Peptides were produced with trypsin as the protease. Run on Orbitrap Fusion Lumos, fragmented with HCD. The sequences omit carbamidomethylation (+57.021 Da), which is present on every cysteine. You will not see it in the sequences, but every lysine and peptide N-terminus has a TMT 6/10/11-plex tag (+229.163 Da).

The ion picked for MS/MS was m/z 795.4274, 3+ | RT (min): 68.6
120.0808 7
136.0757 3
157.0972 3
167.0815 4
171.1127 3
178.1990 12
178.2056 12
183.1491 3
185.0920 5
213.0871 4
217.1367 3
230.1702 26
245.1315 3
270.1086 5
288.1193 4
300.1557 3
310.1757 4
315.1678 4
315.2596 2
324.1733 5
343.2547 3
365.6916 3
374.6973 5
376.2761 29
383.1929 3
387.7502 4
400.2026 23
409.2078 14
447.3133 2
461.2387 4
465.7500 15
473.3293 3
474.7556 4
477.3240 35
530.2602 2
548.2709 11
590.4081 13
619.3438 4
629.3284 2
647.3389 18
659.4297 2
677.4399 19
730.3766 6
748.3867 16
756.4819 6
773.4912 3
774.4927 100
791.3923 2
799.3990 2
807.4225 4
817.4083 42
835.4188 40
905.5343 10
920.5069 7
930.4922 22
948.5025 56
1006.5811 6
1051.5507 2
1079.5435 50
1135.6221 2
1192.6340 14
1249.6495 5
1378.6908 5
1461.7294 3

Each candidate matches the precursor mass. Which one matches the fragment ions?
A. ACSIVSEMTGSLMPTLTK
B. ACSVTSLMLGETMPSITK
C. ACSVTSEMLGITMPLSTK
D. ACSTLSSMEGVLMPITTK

Option B.

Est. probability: 0.99
Fragment assignments: y1 (376.28); y2 (477.32); y3 (590.41); y4 (677.44); y5 (774.49); y5 2+ (387.75); y6 (905.53); y7 (1006.58); y8 (1135.62); b2 (461.24); b3 (548.27); b4 (647.34); b5 (748.39); b6 (835.42); b7 (948.50); b8 (1079.54); b9 (1192.63); b10 (1249.65); b11 (1378.69); y4-H2O (659.43); y5-H2O (756.48); b3-H2O (530.26); b4-H2O (629.33); b5-H2O (730.38); b6-H2O (817.41); b7-H2O (930.49); b12-H2O (1461.73); a4 (619.34); a6 (807.42); a7 (920.51); a8 (1051.55); internal PS-CO (157.10); internal PS-H2O (167.08); internal LG (171.11); internal PS (185.09); internal LM-CO (217.14); internal LM (245.13); internal GET-H2O (270.11); internal GET (288.12); internal LGE (300.16); tag ion (230.17)